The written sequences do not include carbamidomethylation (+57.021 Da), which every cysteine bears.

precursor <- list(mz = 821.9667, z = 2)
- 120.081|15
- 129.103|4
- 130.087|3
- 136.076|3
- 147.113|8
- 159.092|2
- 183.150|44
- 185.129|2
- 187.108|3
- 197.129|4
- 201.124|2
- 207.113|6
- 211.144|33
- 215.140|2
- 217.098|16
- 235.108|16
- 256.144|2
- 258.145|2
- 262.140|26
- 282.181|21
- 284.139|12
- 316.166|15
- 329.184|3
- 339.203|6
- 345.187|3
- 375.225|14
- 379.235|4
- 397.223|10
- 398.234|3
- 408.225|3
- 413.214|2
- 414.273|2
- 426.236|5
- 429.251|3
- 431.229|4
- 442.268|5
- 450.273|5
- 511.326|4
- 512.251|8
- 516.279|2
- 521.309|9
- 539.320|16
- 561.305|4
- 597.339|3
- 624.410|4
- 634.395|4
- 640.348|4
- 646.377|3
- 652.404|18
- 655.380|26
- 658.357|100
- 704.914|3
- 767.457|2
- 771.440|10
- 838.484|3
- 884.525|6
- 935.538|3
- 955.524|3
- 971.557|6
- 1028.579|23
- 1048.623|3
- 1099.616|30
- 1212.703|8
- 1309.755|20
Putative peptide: FSVPLAGSLIPWIDK
Chance of being right: 0.99
Mods: none
Elemental formula: C80H123N17O20
Monoisotopic mass: 1641.9130 Da
Mass error: +3.5 ppm
Intensity explained: 86%
Observed mass: 1641.919 Da
Annotation: 147.113 y1; 262.140 y2; 375.225 y3; 561.305 y4; 658.357 y5; 771.440 y6; 884.525 y7; 971.557 y8; 1028.579 y9; 1099.616 y10; 1212.703 y11; 1309.755 y12; 655.380 y12^2; 704.914 y13^2; 235.108 b2; 431.229 b4; 129.103 y1-18; 130.087 y1-17; 640.348 y5-18; 646.377 y12-18^2; 217.098 b2-18; 316.166 b3-18; 597.339 b6-18; 207.113 a2; 183.150 int. PL-28; 185.129 int. LA; 187.108 int. SV; 197.129 int. VP; 201.124 int. SL; 211.144 int. PL; 256.144 int. PW-28; 258.145 int. GSL; 282.181 int. PLA; 284.139 int. PW; 329.184 int. LAGS; 339.203 int. PLAG; 397.223 int. IPW; 426.236 int. PLAGS; 512.251 int. PWID; 539.320 int. PLAGSL; 120.081 immonium F; 159.092 immonium W

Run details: Source species: Photorhabdus laumondii. Cell pellets lysed in deoxycholate buffer, reduced with TCEP, alkylated with chloroacetamide, trypsin digested, desalted on C18 spin columns; nanoLC C18 30 min gradient on Q Exactive Plus, label-free quantification. The digesting enzyme was trypsin.